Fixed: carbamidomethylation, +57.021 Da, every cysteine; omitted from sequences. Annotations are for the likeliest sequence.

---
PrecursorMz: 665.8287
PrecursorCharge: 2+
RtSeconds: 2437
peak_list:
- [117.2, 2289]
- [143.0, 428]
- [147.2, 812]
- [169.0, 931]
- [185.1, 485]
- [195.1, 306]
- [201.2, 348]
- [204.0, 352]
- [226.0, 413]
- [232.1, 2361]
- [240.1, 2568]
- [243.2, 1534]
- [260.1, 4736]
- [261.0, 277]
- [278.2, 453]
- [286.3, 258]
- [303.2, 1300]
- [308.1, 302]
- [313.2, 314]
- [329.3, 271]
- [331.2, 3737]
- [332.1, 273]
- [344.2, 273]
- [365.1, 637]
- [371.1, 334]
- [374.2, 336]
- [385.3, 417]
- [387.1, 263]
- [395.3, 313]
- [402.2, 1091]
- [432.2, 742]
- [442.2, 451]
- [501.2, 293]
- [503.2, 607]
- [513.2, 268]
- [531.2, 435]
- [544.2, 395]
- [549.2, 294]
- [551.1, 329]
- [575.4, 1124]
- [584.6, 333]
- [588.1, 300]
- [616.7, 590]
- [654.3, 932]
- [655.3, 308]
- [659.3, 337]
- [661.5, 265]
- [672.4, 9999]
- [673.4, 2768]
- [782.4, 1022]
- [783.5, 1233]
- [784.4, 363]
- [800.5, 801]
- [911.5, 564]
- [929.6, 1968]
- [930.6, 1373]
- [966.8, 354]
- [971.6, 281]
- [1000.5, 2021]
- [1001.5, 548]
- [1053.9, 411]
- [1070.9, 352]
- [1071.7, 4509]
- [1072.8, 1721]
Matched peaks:
y(1)	147.2
y(2)	278.2
y(3)	365.1
y(5)	575.4
y(6)	672.4
y(7)	800.5
y(8)	929.6
y(9)	1000.5
y(10)	1071.7
b(2)	260.1
b(3)	331.2
b(4)	402.2
b(5)	531.2
b(6)	659.3
y(6)-H2O	654.3
y(7)-H2O	782.4
y(7)-NH3	783.5
y(8)-H2O	911.5
b(2)-NH3	243.2
b(3)-H2O	313.2
b(5)-H2O	513.2
a(2)	232.1
a(3)	303.2
a(4)	374.2
a(5)	503.2
y(6) isotope	673.4
y(7)-NH3 isotope	784.4
y(8) isotope	930.6
y(9) isotope	1001.5
y(10) isotope	1072.8
Likeliest peptide: VCAAEQPPLSMK (confidence 99%)
Mods: only the fixed ones; Calculated mass: 1329.6421 Da; Intensity explained: 75%; Bonds covered: 9 of 11; Observed mass: 1329.643 Da

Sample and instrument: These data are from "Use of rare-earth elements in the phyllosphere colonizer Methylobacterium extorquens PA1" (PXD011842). The sample under study is from Methylorubrum extorquens PA1. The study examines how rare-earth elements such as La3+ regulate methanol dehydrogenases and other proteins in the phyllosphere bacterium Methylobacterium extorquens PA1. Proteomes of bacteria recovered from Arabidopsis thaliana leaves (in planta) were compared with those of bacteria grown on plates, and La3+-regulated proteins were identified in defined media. Recorded for this sample: strain: PA1; material: bacterial cells. The protease used was trypsin. Spectra were recorded on Orbitrap Fusion using HCD fragmentation. Fragment m/z values are accurate only to about 0.5.